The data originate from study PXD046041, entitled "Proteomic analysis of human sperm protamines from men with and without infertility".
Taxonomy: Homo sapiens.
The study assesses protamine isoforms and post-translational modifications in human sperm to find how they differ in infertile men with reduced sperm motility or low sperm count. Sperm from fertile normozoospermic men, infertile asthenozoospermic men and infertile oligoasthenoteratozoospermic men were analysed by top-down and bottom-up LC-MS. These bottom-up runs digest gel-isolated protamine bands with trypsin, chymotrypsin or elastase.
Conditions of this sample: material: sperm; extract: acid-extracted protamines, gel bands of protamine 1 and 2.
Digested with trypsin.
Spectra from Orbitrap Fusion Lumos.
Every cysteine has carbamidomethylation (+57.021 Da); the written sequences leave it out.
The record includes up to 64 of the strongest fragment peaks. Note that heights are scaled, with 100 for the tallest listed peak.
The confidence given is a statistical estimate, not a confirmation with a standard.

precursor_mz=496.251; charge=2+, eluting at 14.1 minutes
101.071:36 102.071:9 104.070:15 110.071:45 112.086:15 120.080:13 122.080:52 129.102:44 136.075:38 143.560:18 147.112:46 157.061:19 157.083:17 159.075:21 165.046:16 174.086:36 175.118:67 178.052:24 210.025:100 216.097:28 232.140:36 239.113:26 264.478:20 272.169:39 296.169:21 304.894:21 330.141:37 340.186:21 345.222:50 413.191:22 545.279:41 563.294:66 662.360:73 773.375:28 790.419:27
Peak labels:
ion	m/z
y(1)	175.118
y(2)	232.140
y(3)	345.222
y(4)	563.294
y(5)	662.360
y(6)	790.419
b(3)	330.141
y(4)-H2O	545.279
a(2)	174.086
imm. Q	101.071
imm. R-NH3	112.086
Peptide candidates: {"NSQVW[Dioxidation]LGR": "90%"}
Formula: C42H66N14O14 | Theoretical neutral mass: 990.4883 Da | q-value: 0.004 | Source protein: Kallikrein-2 (KLK2, P20151) | Residues: 70-77 | Protein's organism: Homo sapiens